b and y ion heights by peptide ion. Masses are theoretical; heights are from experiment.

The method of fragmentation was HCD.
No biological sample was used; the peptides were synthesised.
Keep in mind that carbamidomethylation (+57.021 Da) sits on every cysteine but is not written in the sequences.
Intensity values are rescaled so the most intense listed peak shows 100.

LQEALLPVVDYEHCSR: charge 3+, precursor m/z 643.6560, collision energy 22
175.119;2 [y1+]
242.150;39 [b2+]
371.193;9 [b3+]
442.230;4 [b4+]
555.314;3 [b5+]
559.241;1 [y4+]
631.285;48 [y10++]
668.398;3 [b6+]
687.827;21 [y11++]
744.369;20 [y12++]
779.888;28 [y13++]
844.409;100 [y14++]
851.346;1 [y6+]
908.438;3 [y15++]
966.373;3 [y7+]
1065.442;2 [y8+]
1261.563;12 [y10+]

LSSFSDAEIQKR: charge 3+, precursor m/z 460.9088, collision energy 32
175.119;35 [y1+]
201.123;34 [b2+]
216.140;1 [y3++]
272.682;5 [y4++]
288.155;1 [b3+]
303.214;18 [y2+]
337.203;4 [y5++]
372.722;27 [y6++]
430.235;19 [y7++]
431.272;39 [y3+]
473.751;69 [y8++]
544.357;48 [y4+]
547.285;46 [y9++]
590.801;47 [y10++]
634.318;48 [y11++]
673.399;42 [y5+]
744.436;57 [y6+]
859.463;52 [y7+]
946.495;100 [y8+]
1093.564;11 [y9+]

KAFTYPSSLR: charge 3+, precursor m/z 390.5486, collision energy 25
175.119;9 [y1+]
200.139;3 [b2+]
280.164;71 [y5++]
288.203;3 [y2+]
347.208;6 [b3+]
375.235;21 [y3+]
448.255;49 [b4+]
462.267;63 [y4+]
559.320;100 [y5+]
611.319;30 [b5+]